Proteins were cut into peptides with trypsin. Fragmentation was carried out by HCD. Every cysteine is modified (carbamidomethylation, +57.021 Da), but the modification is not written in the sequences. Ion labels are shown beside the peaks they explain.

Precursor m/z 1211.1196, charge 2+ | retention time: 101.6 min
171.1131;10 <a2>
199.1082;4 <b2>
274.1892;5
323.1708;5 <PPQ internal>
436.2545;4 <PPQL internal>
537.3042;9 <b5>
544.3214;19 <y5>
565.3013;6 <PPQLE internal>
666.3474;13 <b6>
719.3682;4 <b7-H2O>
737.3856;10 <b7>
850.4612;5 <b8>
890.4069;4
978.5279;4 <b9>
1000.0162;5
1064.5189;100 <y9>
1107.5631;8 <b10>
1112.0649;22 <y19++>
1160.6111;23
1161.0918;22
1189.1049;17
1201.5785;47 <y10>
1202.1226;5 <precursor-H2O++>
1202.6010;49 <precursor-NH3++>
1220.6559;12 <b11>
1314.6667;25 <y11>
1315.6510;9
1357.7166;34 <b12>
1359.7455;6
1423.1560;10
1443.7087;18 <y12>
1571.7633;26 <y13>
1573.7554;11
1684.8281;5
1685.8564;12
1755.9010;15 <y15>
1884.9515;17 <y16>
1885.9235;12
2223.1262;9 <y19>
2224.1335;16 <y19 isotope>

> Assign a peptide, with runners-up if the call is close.
TPPQLEALQELHPYMEGAQLR (confidence 99%)

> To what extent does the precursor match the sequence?
The computed m/z is 1211.1152; the error is therefore +3.6 ppm.